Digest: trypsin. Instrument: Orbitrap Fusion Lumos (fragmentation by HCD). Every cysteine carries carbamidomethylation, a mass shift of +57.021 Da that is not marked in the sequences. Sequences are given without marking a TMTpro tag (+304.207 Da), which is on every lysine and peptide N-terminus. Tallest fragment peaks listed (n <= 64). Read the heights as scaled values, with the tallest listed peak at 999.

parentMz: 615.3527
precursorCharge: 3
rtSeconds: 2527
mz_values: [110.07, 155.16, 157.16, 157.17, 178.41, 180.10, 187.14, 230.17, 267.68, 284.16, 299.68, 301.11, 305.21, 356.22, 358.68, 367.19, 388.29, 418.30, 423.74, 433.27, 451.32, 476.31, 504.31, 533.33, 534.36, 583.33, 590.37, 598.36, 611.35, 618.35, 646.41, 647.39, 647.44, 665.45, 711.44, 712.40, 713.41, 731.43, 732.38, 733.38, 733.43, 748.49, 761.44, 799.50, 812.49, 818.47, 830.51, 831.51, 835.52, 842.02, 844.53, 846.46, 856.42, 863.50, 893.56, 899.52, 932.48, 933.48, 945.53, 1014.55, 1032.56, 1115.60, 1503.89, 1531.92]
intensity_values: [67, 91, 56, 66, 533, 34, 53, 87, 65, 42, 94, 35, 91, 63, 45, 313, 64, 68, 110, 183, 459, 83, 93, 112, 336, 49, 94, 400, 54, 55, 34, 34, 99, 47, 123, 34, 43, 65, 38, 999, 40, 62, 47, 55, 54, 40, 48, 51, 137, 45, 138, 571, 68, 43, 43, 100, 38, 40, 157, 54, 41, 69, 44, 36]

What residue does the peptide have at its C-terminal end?
Residue: lysine (K).

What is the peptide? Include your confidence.
1) QANDLVSTLM[Oxidation]K | 0.99

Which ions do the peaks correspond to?
267.68 is y2-CH4SO²⁺, 299.68 is y2²⁺, 301.11 is internal-AND, 305.21 is whole tag, 356.22 is y3²⁺, 433.27 is b1, 451.32 is y1, 504.31 is b2, 534.36 is y2-CH4SO, 598.36 is y2, 618.35 is b3, 647.44 is y3-CH4SO, 711.44 is y3, 733.38 is b4, 748.49 is y4-CH4SO, 812.49 is y4, 818.47 is a5, 835.52 is y5-CH4SO, 846.46 is b5, 899.52 is y5, 945.53 is b6, 1014.55 is b7-H2O, 1032.56 is b7, 1115.60 is b8-H2O